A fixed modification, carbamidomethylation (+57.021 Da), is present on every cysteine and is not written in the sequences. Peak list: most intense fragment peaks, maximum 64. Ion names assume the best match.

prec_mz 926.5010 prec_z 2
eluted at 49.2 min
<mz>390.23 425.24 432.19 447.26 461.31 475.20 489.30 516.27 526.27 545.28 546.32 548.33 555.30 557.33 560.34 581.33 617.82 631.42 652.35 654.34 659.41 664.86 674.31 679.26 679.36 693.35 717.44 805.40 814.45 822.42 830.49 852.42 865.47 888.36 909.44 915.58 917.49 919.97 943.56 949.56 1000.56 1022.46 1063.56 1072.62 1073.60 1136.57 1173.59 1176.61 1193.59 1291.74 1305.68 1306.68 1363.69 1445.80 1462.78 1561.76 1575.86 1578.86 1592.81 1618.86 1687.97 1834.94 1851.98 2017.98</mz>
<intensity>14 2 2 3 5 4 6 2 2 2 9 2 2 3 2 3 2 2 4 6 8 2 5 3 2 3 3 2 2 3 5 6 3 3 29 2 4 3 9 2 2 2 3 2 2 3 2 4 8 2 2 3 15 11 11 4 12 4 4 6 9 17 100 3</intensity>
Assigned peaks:
  652.35 y5
  852.42 y7
  909.44 y8
  1136.57 y10
  1193.59 y11
  1306.68 y12
  1363.69 y13
  1575.86 y15
  390.23 b3
  489.30 b4
  546.32 b5
  659.41 b6
  830.49 b8
  943.56 b9
  1462.78 b14
  461.31 a4
  917.49 parent-H2O++
  1851.98 parent
Assignment: YLIVGLGNIGAEYVNTR
Probability correct: 99%
Formula: C84H134N22O25
Error: -0.9 ppm
Explained intensity: 61%
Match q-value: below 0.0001
Protein's organism: Flavobacterium johnsoniae

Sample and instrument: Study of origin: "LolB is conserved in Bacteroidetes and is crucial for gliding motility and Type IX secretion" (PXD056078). The biological material was derived from Flavobacterium johnsoniae. Digestion enzyme: trypsin. The mass spectrometer used for acquisition was timsTOF Pro.